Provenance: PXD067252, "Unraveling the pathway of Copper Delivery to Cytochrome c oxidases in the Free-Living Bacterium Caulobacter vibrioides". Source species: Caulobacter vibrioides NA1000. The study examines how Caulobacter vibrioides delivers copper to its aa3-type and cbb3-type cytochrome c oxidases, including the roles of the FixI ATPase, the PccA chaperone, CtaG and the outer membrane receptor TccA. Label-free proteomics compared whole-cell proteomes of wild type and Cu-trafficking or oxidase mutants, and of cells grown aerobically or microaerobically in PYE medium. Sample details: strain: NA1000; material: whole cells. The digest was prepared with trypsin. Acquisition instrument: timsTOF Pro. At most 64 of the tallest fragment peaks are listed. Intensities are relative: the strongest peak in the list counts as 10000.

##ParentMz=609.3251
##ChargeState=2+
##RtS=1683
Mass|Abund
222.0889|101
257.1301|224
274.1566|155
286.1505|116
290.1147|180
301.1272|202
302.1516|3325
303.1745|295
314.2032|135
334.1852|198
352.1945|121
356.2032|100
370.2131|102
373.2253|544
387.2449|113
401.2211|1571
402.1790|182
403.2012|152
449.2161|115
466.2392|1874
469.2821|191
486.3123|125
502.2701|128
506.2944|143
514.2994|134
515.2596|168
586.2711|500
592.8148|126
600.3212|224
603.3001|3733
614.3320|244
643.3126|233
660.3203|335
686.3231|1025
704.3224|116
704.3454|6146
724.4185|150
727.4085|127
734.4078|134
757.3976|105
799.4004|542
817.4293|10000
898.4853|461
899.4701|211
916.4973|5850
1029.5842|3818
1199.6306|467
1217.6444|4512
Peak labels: 303.1745 = y2 | 466.2392 = y3 | 603.3001 = y4 | 704.3454 = y5 | 817.4293 = y6 | 916.4973 = y7 | 1029.5842 = y8 | 302.1516 = b3 | 401.2211 = b4 | 514.2994 = b5 | 286.1505 = y2-NH3 | 449.2161 = y3-NH3 | 586.2711 = y4-NH3 | 898.4853 = y7-H2O | 899.4701 = y7-NH3 | 506.2944 = y8-H2O++ | 734.4078 = b7-H2O | 274.1566 = a3 | 373.2253 = a4 | 486.3123 = a5 | 600.3212 = p-H2O++ | 1217.6444 = p | 301.1272 = internal HY | 334.1852 = internal ITH-H2O | 352.1945 = internal ITH | 402.1790 = internal THY | 515.2596 = internal ITHY
Top candidate: GMLVITHYQR [0.99]
Mods: none
Molecular formula: C54H88N16O14S
Calculated mass: 1216.6387 Da
Precursor mass error: -2.5 ppm
Share of listed intensity explained: 90%
Source protein: ATP-dependent transporter SufC (sufC, A0A0H3C8K7)